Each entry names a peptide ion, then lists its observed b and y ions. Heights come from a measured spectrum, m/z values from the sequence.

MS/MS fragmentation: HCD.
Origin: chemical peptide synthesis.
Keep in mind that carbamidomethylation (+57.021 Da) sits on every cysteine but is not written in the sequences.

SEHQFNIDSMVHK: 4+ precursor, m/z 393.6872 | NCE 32
* 147.113|29 = y1
* 217.082|5 = b2
* 241.603|4 = b4^2
* 257.644|6 = y4^2
* 284.172|100 = y2
* 301.160|15 = y5^2
* 354.141|36 = b3
* 358.673|23 = y6^2
* 372.159|16 = b6^2
* 383.240|52 = y3
* 415.215|5 = y7^2
* 482.199|53 = b4
* 514.281|34 = y4
* 601.313|57 = y5
* 629.268|36 = b5
* 716.340|66 = y6
* 829.424|4 = y7

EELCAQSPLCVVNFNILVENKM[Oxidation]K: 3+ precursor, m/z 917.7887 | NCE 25
* 147.113|1 = y1
* 259.092|28 = b2
* 294.148|3 = y2
* 372.177|13 = b3
* 382.702|1 = y6^2
* 422.243|1 = y3
* 439.244|1 = y7^2
* 495.786|1 = y8^2
* 532.207|10 = b4
* 536.286|4 = y4
* 552.808|2 = y9^2
* 603.244|9 = b5
* 626.342|2 = y10^2
* 665.329|6 = y5
* 683.363|5 = y11^2
* 731.303|11 = b6
* 732.898|6 = y12^2
* 764.397|5 = y6
* 782.432|3 = y13^2
* 818.335|9 = b7
* 862.447|8 = y14^2
* 877.481|6 = y7
* 918.989|3 = y15^2
* 967.516|86 = y16^2
* 990.565|2 = y8
* 1011.032|100 = y17^2
* 1028.472|1 = b9
* 1075.061|45 = y18^2
* 1104.608|4 = y9
* 1110.579|56 = y19^2
* 1188.502|1 = b10
* 1190.595|31 = y20^2
* 1247.137|10 = y21^2
* 1251.677|2 = y10
* 1287.571|1 = b11
* 1311.658|1 = y22^2
* 1365.719|4 = y11
* 1386.639|1 = b12
* 1464.788|3 = y12
* 1563.856|1 = y13
* 1723.887|1 = y14

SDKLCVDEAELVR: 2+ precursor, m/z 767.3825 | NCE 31
* 175.119|13 = y1
* 203.066|2 = b2
* 274.187|4 = y2
* 331.161|17 = b3
* 387.271|8 = y3
* 444.245|41 = b4
* 516.314|5 = y4
* 545.763|1 = y9^2
* 587.351|12 = y5
* 604.276|11 = b5
* 666.353|36 = y11^2
* 703.344|7 = b6
* 716.394|22 = y6
* 723.867|5 = y12^2
* 818.371|5 = b7
* 831.421|40 = y7
* 930.489|36 = y8
* 947.414|2 = b8
* 1018.451|1 = b9
* 1090.520|100 = y9
* 1147.494|2 = b10
* 1203.604|46 = y10
* 1260.578|1 = b11
* 1331.699|1 = y11
* 1359.646|1 = b12

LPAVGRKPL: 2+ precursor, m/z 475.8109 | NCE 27
* 132.102|1 = y1
* 211.144|5 = b2
* 229.155|4 = y2
* 282.181|4 = b3
* 285.690|1 = y5^2
* 335.224|1 = y6^2
* 357.250|1 = y3
* 361.737|1 = b7^2
* 370.742|5 = y7^2
* 381.250|1 = b4
* 410.264|3 = b8^2
* 419.269|100 = y8^2
* 513.351|1 = y4
* 570.372|11 = y5
* 594.372|1 = b6
* 669.441|10 = y6
* 722.467|3 = b7
* 740.478|22 = y7
* 819.520|1 = b8
* 837.531|7 = y8

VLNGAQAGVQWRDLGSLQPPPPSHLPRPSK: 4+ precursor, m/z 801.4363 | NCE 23
* 147.113|3 = y1
* 213.160|40 = b2
* 327.203|12 = b3
* 384.224|3 = b4
* 437.251|3 = y12^3
* 455.261|7 = b5
* 558.320|3 = y10^2
* 583.320|7 = b6
* 606.846|4 = y11^2
* 654.357|6 = b7
* 655.372|100 = y12^2
* 711.378|6 = b8
* 719.402|5 = y13^2
* 754.902|6 = b14^2
* 826.929|4 = b16^2
* 831.456|6 = y22^3
* 847.970|9 = y16^2
* 850.463|20 = y23^3
* 874.142|23 = y24^3
* 916.828|25 = y25^3
* 940.507|8 = y26^3
* 947.500|11 = b18^2
* 959.514|20 = y27^3
* 997.528|43 = y28^3
* 1309.738|5 = y12

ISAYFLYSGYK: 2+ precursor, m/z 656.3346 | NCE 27
* 147.113|38 = y1
* 201.123|93 = b2
* 272.160|27 = b3
* 310.176|12 = y2
* 367.198|11 = y3
* 435.224|15 = b4
* 454.230|24 = y4
* 520.758|6 = y8^2
* 556.277|6 = y9^2
* 582.292|7 = b5
* 617.293|52 = y5
* 695.376|7 = b6
* 730.377|60 = y6
* 877.445|100 = y7
* 1040.509|46 = y8
* 1111.546|63 = y9
* 1198.578|75 = y10

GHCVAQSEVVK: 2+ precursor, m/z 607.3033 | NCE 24
* 147.113|16 = y1
* 195.088|100 = b2
* 246.181|10 = y2
* 355.118|41 = b3
* 454.187|19 = b4
* 525.224|9 = b5
* 534.251|11 = b10^2
* 561.324|9 = y5
* 578.793|11 = y10^2
* 653.282|12 = b6
* 760.420|37 = y7
* 859.488|30 = y8
* 968.425|18 = b9
* 1019.519|100 = y9

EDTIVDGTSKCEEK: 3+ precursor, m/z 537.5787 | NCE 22
* 245.077|3 = b2
* 276.155|1 = y2
* 346.124|1 = b3
* 390.681|1 = y6^2
* 441.205|13 = y7^2
* 469.716|7 = y8^2
* 527.229|35 = y9^2
* 576.764|100 = y10^2
* 633.306|18 = y11^2
* 683.830|17 = y12^2
* 741.343|2 = y13^2
* 1053.452|1 = y9

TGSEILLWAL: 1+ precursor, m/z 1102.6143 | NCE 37
* 159.076|38 = b2
* 246.108|48 = b3
* 375.151|100 = b4
* 488.235|69 = b5
* 601.319|26 = b6

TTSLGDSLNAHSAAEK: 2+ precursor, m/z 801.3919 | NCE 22
* 147.113|13 = y1
* 203.103|8 = b2
* 276.155|13 = y2
* 290.135|9 = b3
* 347.193|13 = y3
* 418.230|13 = y4
* 505.262|24 = y5
* 575.267|18 = b6
* 600.286|23 = y12^2
* 642.321|14 = y6
* 656.828|29 = y13^2
* 700.344|100 = y14^2
* 713.358|16 = y7
* 728.339|9 = b15^2
* 827.401|29 = y8
* 940.485|17 = y9
* 1027.517|31 = y10
* 1097.522|14 = b11
* 1142.544|17 = y11
* 1199.565|62 = y12
* 1255.591|10 = b13
* 1312.649|11 = y13
* 1326.628|11 = b14
* 1399.681|10 = y14
* 1455.671|15 = b15

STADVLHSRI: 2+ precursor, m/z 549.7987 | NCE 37
* 132.102|2 = y1
* 189.087|42 = b2
* 260.124|5 = b3
* 288.203|7 = y2
* 313.193|10 = y5^2
* 362.727|5 = y6^2
* 375.151|33 = b4
* 375.235|33 = y3
* 420.240|6 = y7^2
* 455.759|9 = y8^2
* 474.219|5 = b5
* 484.251|2 = b9^2
* 506.283|4 = y9^2
* 512.294|100 = y4
* 625.378|80 = y5
* 724.446|55 = y6
* 839.473|53 = y7
* 910.510|61 = y8
* 1011.558|3 = y9

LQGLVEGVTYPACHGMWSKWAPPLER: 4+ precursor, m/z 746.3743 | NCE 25
* 175.119|11 = y1
* 242.150|100 = b2
* 299.171|40 = b3
* 306.179|23 = y5^2
* 412.255|19 = b4
* 434.737|5 = y7^2
* 511.324|15 = b5
* 514.298|4 = y4
* 611.351|51 = y5
* 640.366|9 = b6
* 641.643|28 = y16^3
* 682.388|19 = y6
* 695.998|9 = y17^3
* 697.388|11 = b7
* 729.372|14 = y12^2
* 729.680|20 = y18^3
* 762.703|9 = y19^3
* 763.377|9 = b14^2
* 781.710|36 = y20^3
* 797.901|10 = y13^2
* 824.724|41 = y21^3
* 857.747|44 = y22^3
* 868.468|23 = y7
* 877.916|7 = y14^2
* 895.442|10 = y23^3
* 897.504|9 = b9
* 913.435|12 = y15^2
* 914.449|75 = y24^3
* 961.961|96 = y16^2
* 1043.493|17 = y17^2
* 1060.567|11 = b10
* 1094.017|48 = y18^2
* 1172.062|22 = y20^2
* 1236.583|10 = y21^2